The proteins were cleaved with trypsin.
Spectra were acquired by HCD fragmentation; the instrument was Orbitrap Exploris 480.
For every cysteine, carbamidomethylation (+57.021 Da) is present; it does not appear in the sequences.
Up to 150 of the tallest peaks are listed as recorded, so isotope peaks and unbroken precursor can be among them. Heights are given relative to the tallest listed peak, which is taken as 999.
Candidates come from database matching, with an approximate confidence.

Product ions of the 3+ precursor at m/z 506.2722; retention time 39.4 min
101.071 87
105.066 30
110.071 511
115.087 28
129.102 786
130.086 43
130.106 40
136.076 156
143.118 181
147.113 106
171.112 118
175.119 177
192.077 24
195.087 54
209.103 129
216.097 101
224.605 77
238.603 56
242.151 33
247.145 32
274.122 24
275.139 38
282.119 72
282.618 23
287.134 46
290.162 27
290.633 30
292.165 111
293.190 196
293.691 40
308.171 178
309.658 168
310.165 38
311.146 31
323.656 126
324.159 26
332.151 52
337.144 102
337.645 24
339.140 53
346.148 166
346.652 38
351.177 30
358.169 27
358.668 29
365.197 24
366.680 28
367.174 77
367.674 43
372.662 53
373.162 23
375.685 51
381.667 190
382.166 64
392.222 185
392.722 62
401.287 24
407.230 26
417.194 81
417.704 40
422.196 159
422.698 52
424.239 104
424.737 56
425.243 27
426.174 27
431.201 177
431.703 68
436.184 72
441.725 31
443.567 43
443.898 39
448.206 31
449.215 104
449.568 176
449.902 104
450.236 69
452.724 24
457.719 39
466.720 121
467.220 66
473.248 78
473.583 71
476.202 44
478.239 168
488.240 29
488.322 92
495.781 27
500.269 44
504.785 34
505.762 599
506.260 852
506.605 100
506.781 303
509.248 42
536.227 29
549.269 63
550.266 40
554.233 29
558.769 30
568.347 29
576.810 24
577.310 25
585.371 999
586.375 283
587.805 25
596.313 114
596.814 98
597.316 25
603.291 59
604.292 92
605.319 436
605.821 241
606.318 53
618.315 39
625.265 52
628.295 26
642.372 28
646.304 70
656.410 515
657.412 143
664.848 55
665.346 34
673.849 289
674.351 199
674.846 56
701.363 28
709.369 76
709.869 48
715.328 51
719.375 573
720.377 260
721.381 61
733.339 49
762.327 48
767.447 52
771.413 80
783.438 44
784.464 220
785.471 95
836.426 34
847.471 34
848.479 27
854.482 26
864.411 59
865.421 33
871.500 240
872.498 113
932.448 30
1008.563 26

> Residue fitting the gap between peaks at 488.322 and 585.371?
With a residue mass of 97.053, proline (P) matches the gap of 97.049.

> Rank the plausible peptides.
VAHGGSHSQAPSLLR
ID confidence: confident, 99%

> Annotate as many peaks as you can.
101.07 immonium Q | 110.07 immonium H | 143.12 a2 | 171.11 b2 | 175.12 y1 | 195.09 HG internal | 209.10 AH internal | 216.10 SQ internal | 282.12 GSH internal | 287.13 SQA internal | 290.16 b3-H2O | 293.19 y5^2+ | 293.69 y5^2+ 13C | 308.17 b3 | 323.66 b7^2+ | 324.16 b7^2+ 13C | 339.14 HGGS internal | 358.17 b8-H2O^2+ | 365.20 b4 | 367.17 b8^2+ | 367.67 b8^2+ 13C | 401.29 y3 | 422.20 b9-H2O^2+ | 422.70 b9-H2O^2+ 13C | 431.20 b9^2+ | 431.70 b9^2+ 13C | 449.57 y13^3+ | 449.90 y13^3+ 13C | 450.24 y13^3+ 13C2 | 457.72 b10-H2O^2+ | 466.72 b10^2+ | 467.22 b10^2+ 13C | 473.25 y14^3+ | 473.58 y14^3+ 13C | 488.32 y4 | 495.78 y9-H2O^2+ | 500.27 precursor-H2O^3+ | 509.25 b6 | 558.77 b12^2+ | 568.35 y5-NH3 | 576.81 y11^2+ | 577.31 y11^2+ 13C | 585.37 y5 | 586.38 y5 13C | 596.31 y12-H2O^2+ | 596.81 y12-H2O^2+ 13C | 597.32 y12-H2O^2+ 13C2 | 605.32 y12^2+ | 605.82 y12^2+ 13C | 606.32 y12^2+ 13C2 | 618.32 a7 | 628.30 b7-H2O | 646.30 b7 | 656.41 y6 | 657.41 y6 13C | 664.85 y13-H2O^2+ | 665.35 y13-H2O^2+ 13C | 673.85 y13^2+ | 674.35 y13^2+ 13C | 709.37 y14^2+ | 709.87 y14^2+ 13C | 715.33 b8-H2O | 733.34 b8 | 767.45 y7-NH3 | 784.46 y7 | 785.47 y7 13C | 854.48 y8-NH3 | 871.50 y8 | 872.50 y8 13C | 1008.56 y9
Likely also present: YKGIICEK [z=2] - 147.11 y1 | 292.17 b2 | 436.18 y3 | 549.27 y4 | 719.38 y6 | 847.47 y7